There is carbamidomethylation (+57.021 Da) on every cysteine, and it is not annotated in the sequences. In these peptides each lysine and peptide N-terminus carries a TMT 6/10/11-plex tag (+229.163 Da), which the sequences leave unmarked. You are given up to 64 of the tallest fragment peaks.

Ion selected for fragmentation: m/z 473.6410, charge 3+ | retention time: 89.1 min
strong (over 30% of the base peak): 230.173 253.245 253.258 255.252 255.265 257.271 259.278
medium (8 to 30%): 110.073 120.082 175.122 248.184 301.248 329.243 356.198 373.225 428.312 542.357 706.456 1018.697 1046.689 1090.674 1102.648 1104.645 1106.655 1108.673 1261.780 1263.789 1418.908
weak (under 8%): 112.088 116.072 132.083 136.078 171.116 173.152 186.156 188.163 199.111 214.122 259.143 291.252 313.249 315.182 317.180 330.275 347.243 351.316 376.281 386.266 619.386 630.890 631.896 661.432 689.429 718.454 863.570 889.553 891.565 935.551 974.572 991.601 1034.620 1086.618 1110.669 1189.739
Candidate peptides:
  VVNFKPTR (90%)
Mods: only the fixed ones; Chemical formula: C60[13C]8H113N15[15N]2O15; Calculated mass: 1417.8811 Da; Precursor error: +14.1 ppm; Bond coverage: 6 of 7; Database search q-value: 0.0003; Species: Mytilus galloprovincialis; Stretches of unproven order: P6-T7
Fragment annotation: 112.088 Imm-R-NH3, 120.082 Imm-F, 175.122 y1, 230.173 intact tag, 259.143 y2-NH3, 301.248 a1, 329.243 b1, 356.198 y3-NH3, 373.225 y3, 428.312 b2, 542.357 b3, 661.432 a4, 689.429 b4, 974.572 y6-NH3, 991.601 y6, 1018.697 a5, 1046.689 b5, 1090.674 y7, 1418.908 precursor

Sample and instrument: The sample was taken from Mytilus galloprovincialis. Experimental condition: material: oocytes; multiplexed conditions: seawater control, DMSO 1.5 M, ethylene glycol 1.5 M, each cryoprotectant with flash freezing or monitored slow freezing; fraction: 8. Proteolytic enzyme: trypsin. For these measurements the instrument was LTQ Orbitrap Elite.